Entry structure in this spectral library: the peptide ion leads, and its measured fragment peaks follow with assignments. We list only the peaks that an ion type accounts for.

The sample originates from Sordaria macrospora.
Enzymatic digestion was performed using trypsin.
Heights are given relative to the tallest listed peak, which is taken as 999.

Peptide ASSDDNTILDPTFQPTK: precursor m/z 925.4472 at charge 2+
mass=818.438;height=999 = y7
mass=1046.545;height=523 = y9
mass=345.213;height=427 = y3
mass=933.472;height=345 = y8
mass=1159.632;height=200 = y10
mass=456.246;height=133 = y4-NH3
mass=474.231;height=108 = int. PTFQ
mass=215.139;height=93 = int. TI
mass=129.101;height=74 = y1-H2O
mass=786.316;height=73 = b8-H2O
mass=147.113;height=70 = y1
mass=473.273;height=66 = y4
mass=620.339;height=65 = y5
mass=455.262;height=60 = y4-H2O
Chance of being right: 99%

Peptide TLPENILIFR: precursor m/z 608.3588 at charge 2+
mass=1001.579;height=999 = y8
mass=187.144;height=967 = a2
mass=775.483;height=775 = y6
mass=548.355;height=394 = y4
mass=86.097;height=390 = immonium L/I
mass=501.293;height=379 = y8++
mass=904.529;height=374 = y7
mass=227.102;height=313 = int. PE
mass=199.108;height=285 = int. PE-CO
mass=341.145;height=198 = int. PEN
mass=435.272;height=155 = y3
mass=215.139;height=141 = b2
mass=661.441;height=137 = y5
mass=175.119;height=121 = y1
mass=454.232;height=118 = int. LPEN
mass=322.186;height=96 = y2
mass=120.081;height=37 = immonium F
mass=84.044;height=35 = immonium E-H2O
mass=567.315;height=29 = int. PENIL
mass=680.398;height=27 = int. PENILI
Chance of being right: 99%

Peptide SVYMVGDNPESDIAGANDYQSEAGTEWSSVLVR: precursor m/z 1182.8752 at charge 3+
mass=1133.597;height=999 = y10
mass=1204.641;height=633 = y11
mass=846.483;height=560 = y7
mass=1420.708;height=554 = y13
mass=350.171;height=384 = b3
mass=387.271;height=358 = y3
mass=660.405;height=340 = y6
mass=975.529;height=285 = y8
mass=1333.673;height=238 = y12
mass=1076.582;height=195 = y9
mass=573.374;height=193 = y5
mass=481.212;height=157 = b4
mass=429.164;height=121 = int. PESD
mass=274.187;height=115 = y2
mass=463.199;height=98 = b4-H2O
mass=849.346;height=90 = b8-NH3
mass=1531.716;height=90 = y14-NH3
mass=580.276;height=80 = b5
mass=1294.522;height=78 = b12
mass=1186.616;height=70 = y11-H2O
mass=521.201;height=53 = int. NDYQ
mass=1478.649;height=51 = b14
mass=486.336;height=49 = y4
mass=292.129;height=48 = int. YQ
mass=393.140;height=48 = int. NDY
mass=562.268;height=40 = b5-H2O
mass=1407.602;height=40 = b13
mass=295.111;height=38 = int. YM
mass=1940.877;height=36 = y17
mass=1461.618;height=31 = b14-NH3
Chance of being right: 99%